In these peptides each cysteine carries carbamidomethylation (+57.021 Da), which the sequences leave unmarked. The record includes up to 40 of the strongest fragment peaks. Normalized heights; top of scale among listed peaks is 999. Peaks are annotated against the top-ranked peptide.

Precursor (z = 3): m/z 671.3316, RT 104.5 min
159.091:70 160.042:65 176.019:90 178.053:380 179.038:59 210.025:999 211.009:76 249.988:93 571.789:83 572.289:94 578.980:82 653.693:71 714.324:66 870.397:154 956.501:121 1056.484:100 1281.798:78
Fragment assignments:
* 159.091 = imm. W
* 571.789 = b9++
* 572.289 = b9++ isotope
* 870.397 = y7
* 956.501 = b8
* 1056.484 = y8
Peptide candidates:
  KKEEAEQLWTQYMAEK - 0.60

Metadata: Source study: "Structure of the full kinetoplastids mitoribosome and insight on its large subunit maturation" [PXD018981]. Species in the dataset: Leishmania tarentolae and Trypanosoma cruzi cruzi. Digestion was done with trypsin. Instrument for these spectra: Q Exactive.